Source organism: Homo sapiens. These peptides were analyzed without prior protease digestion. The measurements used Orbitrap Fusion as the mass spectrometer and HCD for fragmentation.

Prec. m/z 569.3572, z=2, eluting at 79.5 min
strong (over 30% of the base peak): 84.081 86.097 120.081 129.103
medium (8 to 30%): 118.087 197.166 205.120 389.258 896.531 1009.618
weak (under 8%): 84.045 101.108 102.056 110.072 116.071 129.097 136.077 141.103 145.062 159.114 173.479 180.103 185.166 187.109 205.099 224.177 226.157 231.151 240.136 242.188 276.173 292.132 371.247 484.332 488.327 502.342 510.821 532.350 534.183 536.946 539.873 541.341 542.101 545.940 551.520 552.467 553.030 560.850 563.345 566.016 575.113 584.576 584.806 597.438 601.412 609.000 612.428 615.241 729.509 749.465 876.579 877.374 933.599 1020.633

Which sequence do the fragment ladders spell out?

The precursor is at m/z 569.3572, its charge is 2+, and its neutral mass is 1136.700 Da.

y ladder as read from the C-terminus, with water plus a proton (19.018) as the base:
y1 118.087: +99.069 = V
y2 205.120: +87.033 = S
y ion 749.465: +544.345 = residues not identified by this step
y ion 896.531: +147.066 = F
y ion 1009.618: +113.087 = L/I
The last y ion falls 128.09 short of MH+, which corresponds to K

b fragments, read from the N-terminus, starting with one proton (1.007):
b2 242.188: +241.181 = maybe K + L/I; order not shown
b3 389.258: +147.070 = F
b ion 729.509: +340.251 = residues not identified by this step
b ion 876.579: +147.070 = F
b ion 933.599: +57.020 = G
b ion 1020.633: +87.034 = S
Whole peptide (MH+, less water) minus the last b ion: 99.06 = V

These singly charged ions give only part of the sequence: KLF[340.251 Da]FGSV. Each L may be isoleucine.

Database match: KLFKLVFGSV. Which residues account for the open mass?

Gap 340.251 -> KLV (340.247)
Whole peptide: calculated 1136.696 Da, measured 1136.700.

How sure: firm
Fragment annotation:
immonium K-NH3 84.081
immonium L/I 86.097
immonium F 120.081
y(1) 118.087
y(8) 896.531
y(2) 205.120
b(3) 389.258
y(9) 1009.618
b(7) 876.579
parent-NH3++ 560.850
internal FKLV 488.327
b(6) 729.509
b(3)-H2O 371.247
b(9) 1020.633
internal LFKL 502.342
b(2)-H2O 224.177
b(8) 933.599
y(2)-H2O 187.109
b(5)-H2O 612.428
b(2) 242.188
y(7) 749.465
a(1) 101.108
b(9)++ 510.821
internal FGS 292.132